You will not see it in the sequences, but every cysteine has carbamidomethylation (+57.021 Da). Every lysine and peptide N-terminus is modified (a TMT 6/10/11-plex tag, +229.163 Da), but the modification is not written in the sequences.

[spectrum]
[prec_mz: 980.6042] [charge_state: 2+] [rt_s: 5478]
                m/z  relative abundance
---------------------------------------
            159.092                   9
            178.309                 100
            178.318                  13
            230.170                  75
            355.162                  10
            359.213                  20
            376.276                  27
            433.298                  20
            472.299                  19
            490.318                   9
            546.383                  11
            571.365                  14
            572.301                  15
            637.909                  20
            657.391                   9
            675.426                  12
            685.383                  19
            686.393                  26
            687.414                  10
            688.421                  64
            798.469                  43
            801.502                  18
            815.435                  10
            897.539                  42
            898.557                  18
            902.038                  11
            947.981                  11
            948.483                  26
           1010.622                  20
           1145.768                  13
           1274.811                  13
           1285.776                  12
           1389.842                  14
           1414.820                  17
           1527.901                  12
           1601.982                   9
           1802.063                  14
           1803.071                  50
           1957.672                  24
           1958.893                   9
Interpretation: ELVDELKEIGK (99%)
Mods: only the fixed ones; Elemental formula: C80[13C]12H157N16[15N]3O26; Matched intensity: 41%; Bond coverage: 9 of 10; Measured neutral mass: 1959.194 Da; Order not fixed by the main ion series: L6-K7
Ion assignments:
y1	376.276
y2	433.298
y3	546.383
y4	675.426
y6	1145.768
y7	1274.811
y7^2+	637.909
y8	1389.842
y10	1601.982
y10^2+	801.502
b1	359.213
b2	472.299
b3	571.365
b4	686.393
b5	815.435
b7	1285.776
b8	1414.820
b9	1527.901
tag ion	230.170

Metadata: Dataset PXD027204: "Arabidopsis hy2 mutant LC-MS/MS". The biological source of the sample is Arabidopsis thaliana. The study asks how the phytochromobilin synthase gene HY2 takes part in the salt stress response of Arabidopsis. Seedlings of wild type (Col-4) and the hy2 mutant were treated with 200 mM NaCl or water (mock) for 5 h. Proteins were compared by TMT6-labelled quantitative proteomics with peptide pre-fractionation. Sample details: strain: Col-4; material: seedlings; genotype: wild type; medium: half-strength Murashige and Skoog, 1% sucrose, agar; fraction: 5. Digestion protease: trypsin. For these measurements the instrument was Orbitrap Fusion Lumos and fragmentation was done by HCD.